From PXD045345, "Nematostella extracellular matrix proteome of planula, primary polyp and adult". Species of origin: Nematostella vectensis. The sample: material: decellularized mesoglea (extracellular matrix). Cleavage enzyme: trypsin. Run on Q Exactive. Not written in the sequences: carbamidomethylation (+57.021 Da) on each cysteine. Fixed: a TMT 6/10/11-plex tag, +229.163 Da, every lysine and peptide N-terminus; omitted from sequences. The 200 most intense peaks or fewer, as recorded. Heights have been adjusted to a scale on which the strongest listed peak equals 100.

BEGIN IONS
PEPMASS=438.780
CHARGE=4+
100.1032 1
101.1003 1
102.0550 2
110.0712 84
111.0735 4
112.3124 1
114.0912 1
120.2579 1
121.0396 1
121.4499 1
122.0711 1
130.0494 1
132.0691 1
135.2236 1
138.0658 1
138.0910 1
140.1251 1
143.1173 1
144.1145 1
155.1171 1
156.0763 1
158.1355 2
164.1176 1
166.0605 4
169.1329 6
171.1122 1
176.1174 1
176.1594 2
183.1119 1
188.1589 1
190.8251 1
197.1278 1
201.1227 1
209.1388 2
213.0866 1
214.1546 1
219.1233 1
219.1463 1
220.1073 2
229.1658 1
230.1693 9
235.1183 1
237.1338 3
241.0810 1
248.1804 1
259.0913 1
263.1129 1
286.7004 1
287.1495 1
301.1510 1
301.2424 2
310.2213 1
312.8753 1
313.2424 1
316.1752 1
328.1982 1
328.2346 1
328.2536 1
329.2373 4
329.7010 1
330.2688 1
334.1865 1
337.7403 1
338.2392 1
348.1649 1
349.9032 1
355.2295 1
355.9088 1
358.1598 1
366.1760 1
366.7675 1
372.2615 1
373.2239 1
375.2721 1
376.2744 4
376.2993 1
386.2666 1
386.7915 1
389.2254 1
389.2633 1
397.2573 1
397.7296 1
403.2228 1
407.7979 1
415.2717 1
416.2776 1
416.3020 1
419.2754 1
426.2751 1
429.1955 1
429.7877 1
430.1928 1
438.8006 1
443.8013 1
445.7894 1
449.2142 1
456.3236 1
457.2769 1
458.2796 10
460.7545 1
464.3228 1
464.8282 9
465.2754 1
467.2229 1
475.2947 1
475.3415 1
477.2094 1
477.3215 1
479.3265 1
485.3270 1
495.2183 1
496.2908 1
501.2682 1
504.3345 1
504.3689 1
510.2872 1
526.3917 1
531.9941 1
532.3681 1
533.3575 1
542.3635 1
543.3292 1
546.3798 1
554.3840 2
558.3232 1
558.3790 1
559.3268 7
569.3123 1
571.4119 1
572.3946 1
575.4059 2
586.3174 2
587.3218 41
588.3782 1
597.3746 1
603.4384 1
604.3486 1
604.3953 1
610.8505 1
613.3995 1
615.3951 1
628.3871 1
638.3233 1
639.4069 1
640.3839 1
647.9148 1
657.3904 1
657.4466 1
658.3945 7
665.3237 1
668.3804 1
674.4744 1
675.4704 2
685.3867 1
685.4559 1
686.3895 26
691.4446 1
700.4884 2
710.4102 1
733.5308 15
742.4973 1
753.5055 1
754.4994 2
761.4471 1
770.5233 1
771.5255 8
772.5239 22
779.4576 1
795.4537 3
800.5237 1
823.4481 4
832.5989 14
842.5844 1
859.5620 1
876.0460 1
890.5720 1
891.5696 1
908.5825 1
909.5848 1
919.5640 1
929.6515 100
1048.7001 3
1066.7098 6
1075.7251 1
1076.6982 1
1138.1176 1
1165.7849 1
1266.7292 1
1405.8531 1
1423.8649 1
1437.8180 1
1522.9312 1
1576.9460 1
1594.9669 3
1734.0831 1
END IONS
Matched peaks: y1 = 376.2744, y2 = 733.5308, y3 = 832.5989, y4 = 929.6515, y5 = 1066.7098, y6 = 1165.7849, y6+++ = 389.2633, y7++ = 647.9148, y8 = 1423.8649, y8+++ = 475.2947, b1 = 329.2373, b2 = 458.2796, b3 = 587.3218, b4 = 686.3895, b5 = 823.4481, b6++ = 460.7545, b7++ = 510.2872, y7-NH3++ = 639.4069, y8-H2O = 1405.8531, b3-H2O = 569.3123, b4-H2O = 668.3804, b5-H2O++ = 403.2228, a1 = 301.2424, a3 = 559.3268, a4 = 658.3945, a5 = 795.4537, int. PV-CO = 169.1329, int. PV = 197.1278, int. VH-CO = 209.1388, int. HP = 235.1183, int. VH = 237.1338, int. EE-H2O = 241.0810, int. EE = 259.0913, int. VHP = 334.1865, int. EVH-H2O = 348.1649, int. EEV = 358.1598, int. EVH = 366.1760, int. EEVH = 495.2183, int. PVK = 554.3840, int. HPVK = 691.4446, imm(E) = 102.0550, imm(H) = 110.0712, tag ion = 230.1693, imm(H) 13C = 111.0735
Best match: VEEVHPVKK, 0.99
Modifications: only the fixed ones
Calculated monoisotopic mass: 1751.0914 Da
Matched intensity: 78%
Bond coverage: 8 of 8
Protein's organism: Nematostella vectensis
Neutral mass: 1751.091 Da
Order not fixed by the main ion series: none